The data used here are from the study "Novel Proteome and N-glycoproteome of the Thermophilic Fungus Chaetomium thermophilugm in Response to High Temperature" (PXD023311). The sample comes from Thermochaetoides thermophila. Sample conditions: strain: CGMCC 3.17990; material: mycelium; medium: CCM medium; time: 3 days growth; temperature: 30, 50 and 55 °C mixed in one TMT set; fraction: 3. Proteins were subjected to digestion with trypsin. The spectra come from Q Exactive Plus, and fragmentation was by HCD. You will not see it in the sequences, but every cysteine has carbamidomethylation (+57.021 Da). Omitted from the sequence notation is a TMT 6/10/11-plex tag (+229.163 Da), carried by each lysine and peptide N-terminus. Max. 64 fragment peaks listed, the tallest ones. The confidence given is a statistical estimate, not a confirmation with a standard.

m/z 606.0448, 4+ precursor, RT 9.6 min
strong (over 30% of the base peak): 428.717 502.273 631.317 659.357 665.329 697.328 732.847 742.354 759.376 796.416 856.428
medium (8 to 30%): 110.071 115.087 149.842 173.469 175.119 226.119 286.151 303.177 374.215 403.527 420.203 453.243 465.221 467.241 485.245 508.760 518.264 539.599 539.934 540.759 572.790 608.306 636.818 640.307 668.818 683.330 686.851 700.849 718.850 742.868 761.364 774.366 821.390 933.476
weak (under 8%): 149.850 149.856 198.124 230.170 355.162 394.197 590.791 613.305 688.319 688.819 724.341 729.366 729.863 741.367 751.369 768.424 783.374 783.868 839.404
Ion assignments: imm(H) (110.071), y1 (175.119), int. PQ-CO (198.124), int. PQ (226.119), intact tag (230.170), y2-NH3 (286.151), y2 (303.177), int. PQE (355.162), y3 (374.215), b8+++ (403.527), y7-NH3++ (420.203), y7++ (428.717), b11+++ (465.221), b6++ (467.241), y4-NH3 (485.245), y4 (502.273), b7++ (540.759), y5-H2O (613.305), y5 (631.317), b9++ (640.307), b4 (659.357), b10++ (668.818), b11-H2O++ (688.319), b11-NH3++ (688.819), b11++ (697.328), b12++ (732.847), y6-H2O (741.367), y6-NH3 (742.354), y6 (759.376), a5 (768.424), b13-H2O++ (774.366), b13++ (783.374), b5 (796.416), y7-NH3 (839.404), y7 (856.428), b6 (933.476)
Potential peptides: {"NSLDHHM[+15.9949]QAGGATPQEQAQR": "high"}
PTMs: oxidation on M7
Chemical formula: C95[13C]4H158N33[15N]O35S
Matched intensity: 74%
Backbone bonds with an ion: 16 of 19
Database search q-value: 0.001
Order not shown by the fragments: N1-D4